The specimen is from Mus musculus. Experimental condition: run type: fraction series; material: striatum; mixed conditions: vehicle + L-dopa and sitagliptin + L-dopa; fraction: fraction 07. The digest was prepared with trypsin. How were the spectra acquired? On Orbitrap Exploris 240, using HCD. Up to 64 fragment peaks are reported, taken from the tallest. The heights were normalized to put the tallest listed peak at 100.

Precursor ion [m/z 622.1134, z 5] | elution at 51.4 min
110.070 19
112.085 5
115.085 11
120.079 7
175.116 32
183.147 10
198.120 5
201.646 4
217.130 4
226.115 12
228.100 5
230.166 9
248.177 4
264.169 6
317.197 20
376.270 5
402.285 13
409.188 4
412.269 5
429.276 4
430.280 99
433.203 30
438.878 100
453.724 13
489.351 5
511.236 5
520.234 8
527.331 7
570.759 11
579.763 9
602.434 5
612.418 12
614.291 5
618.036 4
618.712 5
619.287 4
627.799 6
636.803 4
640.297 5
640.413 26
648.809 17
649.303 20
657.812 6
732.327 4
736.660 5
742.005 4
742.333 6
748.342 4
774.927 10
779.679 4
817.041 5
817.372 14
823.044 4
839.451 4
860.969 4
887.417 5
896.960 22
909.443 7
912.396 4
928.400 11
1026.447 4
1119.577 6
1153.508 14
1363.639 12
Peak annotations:
438.878	y10^3
430.280	b2
175.116	y1
640.413	b4
896.960	b14^2
649.303	y10-NH3^2
317.197	b1
110.070	Imm-H
648.809	y10-H2O^2
402.285	a2
453.724	y7^2
226.115	internal PQ
612.418	a4
774.927	b12^2
230.166	cleaved tag
520.234	y12^3
527.331	b3
120.079	Imm-F
657.812	y10^2
614.291	y5-NH3
112.085	Imm-R-NH3
198.120	internal PQ-CO
412.269	b2-H2O
511.236	y8^2
618.712	precursor-NH3^5
409.188	internal DHR
823.044	y20^3
912.396	y15-H2O^2
839.451	b13^2
Rank 1: [TMT6plex]-SIPIPQPFRPADEDHRN[Deamidated]QFGQRDR
ID confidence: 0.80
Next best: none of these (0.20)